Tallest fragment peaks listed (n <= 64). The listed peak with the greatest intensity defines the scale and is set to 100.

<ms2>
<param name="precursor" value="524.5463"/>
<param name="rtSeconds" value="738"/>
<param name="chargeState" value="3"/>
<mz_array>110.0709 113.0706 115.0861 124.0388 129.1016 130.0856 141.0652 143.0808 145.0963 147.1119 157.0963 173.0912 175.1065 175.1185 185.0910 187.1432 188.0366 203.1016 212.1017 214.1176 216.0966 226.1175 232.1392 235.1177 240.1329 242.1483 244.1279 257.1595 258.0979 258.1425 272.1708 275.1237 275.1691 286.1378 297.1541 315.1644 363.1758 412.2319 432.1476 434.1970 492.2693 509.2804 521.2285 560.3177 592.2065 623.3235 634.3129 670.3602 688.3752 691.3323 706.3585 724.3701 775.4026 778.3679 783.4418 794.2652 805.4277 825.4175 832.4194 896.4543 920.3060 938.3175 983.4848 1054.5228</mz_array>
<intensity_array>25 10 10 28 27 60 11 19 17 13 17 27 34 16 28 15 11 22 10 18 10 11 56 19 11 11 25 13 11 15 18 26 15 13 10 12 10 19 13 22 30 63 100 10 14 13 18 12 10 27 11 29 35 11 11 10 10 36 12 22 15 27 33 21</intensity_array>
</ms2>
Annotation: 110.07 imm(H), 175.12 y1, 232.14 y2, 240.13 int SGL-H2O, 258.14 int SGL, 275.12 b2, 432.15 b8-H2O^2, 434.20 y4, 521.23 y5, 592.21 b5, 634.31 y6, 691.33 y7, 778.37 y8, 794.27 b7, 920.31 b9-H2O, 938.32 b9
Proposed sequence: HHSDDSDSGLSSDGR
Confidence in the match: near certain
Mods: none
Precursor error: -4.7 ppm
Intensity explained: 30%
Bond coverage: 9 of 14
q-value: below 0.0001
From protein: Uncharacterized protein (MEDL_33236, A0A8S3SGX1)
Location: 290-304
Measured neutral mass: 1570.617 Da
Stretches of unproven order: S3-D5, S6-D7, S12-D13

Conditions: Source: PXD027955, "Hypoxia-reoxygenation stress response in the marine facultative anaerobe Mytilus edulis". Sample origin: Mytilus edulis. Experimental condition: material: digestive gland mitochondria; extract: phosphoprotein enrichment; treatment: normoxic control. The digestion used trypsin. These spectra were measured on Q Exactive.